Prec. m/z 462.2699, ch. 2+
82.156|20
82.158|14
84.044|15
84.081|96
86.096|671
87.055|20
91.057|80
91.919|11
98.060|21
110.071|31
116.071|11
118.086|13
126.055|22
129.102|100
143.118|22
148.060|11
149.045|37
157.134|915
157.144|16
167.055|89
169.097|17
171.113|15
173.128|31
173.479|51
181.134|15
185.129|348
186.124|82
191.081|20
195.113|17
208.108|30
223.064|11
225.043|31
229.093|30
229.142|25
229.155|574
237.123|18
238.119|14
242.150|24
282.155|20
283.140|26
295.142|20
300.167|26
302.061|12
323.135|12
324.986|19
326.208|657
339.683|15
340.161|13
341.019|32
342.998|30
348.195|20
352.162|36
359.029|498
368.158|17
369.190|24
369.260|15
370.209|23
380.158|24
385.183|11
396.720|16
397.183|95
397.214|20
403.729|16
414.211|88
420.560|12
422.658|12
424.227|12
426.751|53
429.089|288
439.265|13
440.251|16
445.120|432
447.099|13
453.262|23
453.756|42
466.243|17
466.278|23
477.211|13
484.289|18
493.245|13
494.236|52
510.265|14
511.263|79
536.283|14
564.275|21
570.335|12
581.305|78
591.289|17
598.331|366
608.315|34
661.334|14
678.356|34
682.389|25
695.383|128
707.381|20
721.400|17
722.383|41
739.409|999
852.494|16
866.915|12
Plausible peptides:
- AIGKNNPPL - very high, 99%
Formula: C41H70N12O12; Calculated monoisotopic mass: 922.5236 Da; Precursor mass error: +1.8 ppm; Matched intensity: 66%; Bonds covered: 7 of 8; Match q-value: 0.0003; From protein: Oxysterol-binding protein-related protein 11 (OSBPL11, Q9BXB4); Position in protein: 160-168; Residues whose order the peaks leave open: K4-N5
Fragment annotation:
* 84.08 = K-NH3 immonium
* 86.10 = L/I immonium
* 87.06 = N immonium
* 143.12 = int. IG-CO
* 157.13 = a2
* 171.11 = int. IG
* 185.13 = b2
* 186.12 = int. GK
* 195.11 = int. PP
* 229.09 = int. NN
* 229.16 = y2
* 242.15 = b3
* 300.17 = int. GKN
* 326.21 = y3
* 339.68 = b7-NH3²⁺
* 348.20 = b7²⁺
* 370.21 = y7²⁺
* 396.72 = b8²⁺
* 414.21 = int. GKNN
* 426.75 = y8²⁺
* 440.25 = y4
* 453.26 = parent-H2O²⁺
* 453.76 = parent-NH3²⁺
* 466.28 = b5-H2O
* 484.29 = b5
* 570.34 = a6
* 581.31 = b6-NH3
* 598.33 = b6
* 678.36 = b7-NH3
* 682.39 = y6
* 695.38 = b7
* 722.38 = y7-NH3
* 739.41 = y7
* 852.49 = y8

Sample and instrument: Sample organism: Homo sapiens. Experimental condition: run type: fraction series; strain: SK-N-MC expressing HLA-A*02:01; material: cells; health: Ewing sarcoma; treatment: interferon gamma; dose: 100 IU/mL; time: 24 h; extract: HLA class I peptides (bb7.2 immunoprecipitation); fraction: 2. Digestion enzyme: none used. These are HCD spectra acquired on Orbitrap Fusion.